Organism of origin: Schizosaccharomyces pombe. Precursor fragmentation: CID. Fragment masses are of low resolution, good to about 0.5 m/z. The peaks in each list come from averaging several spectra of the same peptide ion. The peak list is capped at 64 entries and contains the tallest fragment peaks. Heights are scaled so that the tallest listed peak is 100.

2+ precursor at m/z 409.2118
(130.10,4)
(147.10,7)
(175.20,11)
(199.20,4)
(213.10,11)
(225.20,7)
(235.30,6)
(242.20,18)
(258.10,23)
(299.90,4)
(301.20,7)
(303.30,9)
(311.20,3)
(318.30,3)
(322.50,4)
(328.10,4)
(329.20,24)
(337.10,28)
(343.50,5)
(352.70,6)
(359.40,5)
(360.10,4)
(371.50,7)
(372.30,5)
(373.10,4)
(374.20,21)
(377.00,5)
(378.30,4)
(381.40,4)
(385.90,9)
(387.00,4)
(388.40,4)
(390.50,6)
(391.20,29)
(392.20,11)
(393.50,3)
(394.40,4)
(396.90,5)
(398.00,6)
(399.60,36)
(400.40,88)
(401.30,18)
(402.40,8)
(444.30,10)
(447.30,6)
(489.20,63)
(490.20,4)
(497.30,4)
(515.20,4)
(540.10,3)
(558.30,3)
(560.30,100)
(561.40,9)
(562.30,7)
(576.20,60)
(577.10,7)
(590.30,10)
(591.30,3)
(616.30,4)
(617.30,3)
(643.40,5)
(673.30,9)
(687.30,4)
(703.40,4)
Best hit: SGLADAQR
Assignment confidence: very strong, 99%
Chemical formula: C32H56N12O13 | Matched intensity: 52% | Cleavages seen: 6 of 7 | From protein: rRNA-processing protein cgr1 (cgr1, Q9UTJ4) | Residues whose order the peaks leave open: S1-G2
Labelled peaks:
(130.10,4) (?)
(147.10,7) (?)
(175.20,11) (y1)
(199.20,4) (?)
(213.10,11) (?)
(225.20,7) (?)
(235.30,6) (?)
(242.20,18) (?)
(258.10,23) (b3)
(299.90,4) (?)
(301.20,7) (?)
(303.30,9) (y2)
(311.20,3) (b4-H2O)
(318.30,3) (?)
(322.50,4) (?)
(328.10,4) (?)
(329.20,24) (b4)
(337.10,28) (y6++)
(343.50,5) (?)
(352.70,6) (?)
(359.40,5) (?)
(360.10,4) (?)
(371.50,7) (?)
(372.30,5) (?)
(373.10,4) (?)
(374.20,21) (y3)
(377.00,5) (?)
(378.30,4) (?)
(381.40,4) (?)
(385.90,9) (?)
(387.00,4) (?)
(388.40,4) (?)
(390.50,6) (?)
(391.20,29) (?)
(392.20,11) (?)
(393.50,3) (?)
(394.40,4) (?)
(396.90,5) (?)
(398.00,6) (?)
(399.60,36) (?)
(400.40,88) (precursor-H2O++)
(401.30,18) (?)
(402.40,8) (?)
(444.30,10) (b5)
(447.30,6) (?)
(489.20,63) (y4)
(490.20,4) (y4 iso1)
(497.30,4) (b6-H2O)
(515.20,4) (b6)
(540.10,3) (?)
(558.30,3) (?)
(560.30,100) (y5)
(561.40,9) (y5 iso1)
(562.30,7) (?)
(576.20,60) (?)
(577.10,7) (?)
(590.30,10) (?)
(591.30,3) (?)
(616.30,4) (?)
(617.30,3) (?)
(643.40,5) (b7)
(673.30,9) (y6)
(687.30,4) (?)
(703.40,4) (?)